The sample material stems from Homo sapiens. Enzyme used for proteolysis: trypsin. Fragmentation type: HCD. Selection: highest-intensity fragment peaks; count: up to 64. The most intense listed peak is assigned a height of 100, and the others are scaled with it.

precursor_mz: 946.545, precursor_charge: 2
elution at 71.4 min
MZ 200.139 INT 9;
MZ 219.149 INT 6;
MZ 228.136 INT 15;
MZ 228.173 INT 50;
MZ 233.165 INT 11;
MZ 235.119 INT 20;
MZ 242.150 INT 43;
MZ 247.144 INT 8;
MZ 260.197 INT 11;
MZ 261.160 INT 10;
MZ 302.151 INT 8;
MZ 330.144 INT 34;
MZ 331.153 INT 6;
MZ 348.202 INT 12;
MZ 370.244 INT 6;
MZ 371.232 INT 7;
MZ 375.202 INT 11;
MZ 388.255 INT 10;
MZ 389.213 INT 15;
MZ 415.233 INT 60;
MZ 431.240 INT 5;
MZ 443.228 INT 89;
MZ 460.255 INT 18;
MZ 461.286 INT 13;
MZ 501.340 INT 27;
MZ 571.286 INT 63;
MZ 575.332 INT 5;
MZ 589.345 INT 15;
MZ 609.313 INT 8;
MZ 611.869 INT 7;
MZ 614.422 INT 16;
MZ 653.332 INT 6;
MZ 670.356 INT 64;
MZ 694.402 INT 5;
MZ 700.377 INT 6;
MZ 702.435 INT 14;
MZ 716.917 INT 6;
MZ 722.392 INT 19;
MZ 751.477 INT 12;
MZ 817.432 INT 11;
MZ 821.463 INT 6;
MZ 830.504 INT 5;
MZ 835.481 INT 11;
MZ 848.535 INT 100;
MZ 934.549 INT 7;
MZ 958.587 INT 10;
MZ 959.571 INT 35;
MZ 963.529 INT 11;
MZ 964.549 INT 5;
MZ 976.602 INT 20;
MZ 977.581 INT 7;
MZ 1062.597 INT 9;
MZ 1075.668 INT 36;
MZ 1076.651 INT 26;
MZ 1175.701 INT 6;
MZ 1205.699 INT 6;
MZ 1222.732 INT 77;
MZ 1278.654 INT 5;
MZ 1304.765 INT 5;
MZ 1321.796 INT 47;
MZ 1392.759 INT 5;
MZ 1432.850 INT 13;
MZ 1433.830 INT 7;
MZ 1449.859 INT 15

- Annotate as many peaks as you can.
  {"y2": 260.197, "y3": 388.255, "y4": 501.340, "y5": 614.422, "y6": 751.477, "y7": 848.535, "y8": 976.602, "y9": 1075.668, "y10": 1222.732, "y10^2": 611.869, "y11": 1321.796, "y12": 1449.859, "b3": 330.144, "b4": 443.228, "b5": 571.286, "b6": 670.356, "b7": 817.432, "b11": 1278.654, "y3-H2O": 370.244, "y3-NH3": 371.232, "y8-NH3": 959.571, "y10-NH3": 1205.699, "y11-NH3": 1304.765, "y12-NH3^2": 716.917, "b6-NH3": 653.332, "a3": 302.151, "a4": 415.233, "QV-CO internal": 200.139, "VF-CO internal": 219.149, "QV internal": 228.136, "FL-CO internal": 233.165, "PH internal": 235.119, "LQ internal": 242.150, "VF internal": 247.144, "FL internal": 261.160, "PHI internal": 348.202, "QVF internal": 375.202, "AFLQ internal": 460.255, "PHII internal": 461.286, "PHIIQ internal": 589.345, "PHIIQL internal": 702.435}

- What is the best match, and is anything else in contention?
  [Gln->pyro-Glu]-QAFLQVFVQPHIIQLK
Est. probability: 0.99

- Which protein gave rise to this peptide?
  Neural cell adhesion molecule 2 (NCAM2, O15394), residues 293 to 308.

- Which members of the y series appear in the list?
  y2, y3, y4, y5, y6, y7, y8, y9, y10, y11 and y12.

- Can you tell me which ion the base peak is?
  m/z 848.535 is y7: the last 7 residues (PHIIQLK), charge 1+.

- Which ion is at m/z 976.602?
  Peak at m/z 976.602, assigned y8: the last 8 residues (QPHIIQLK), charge 1+.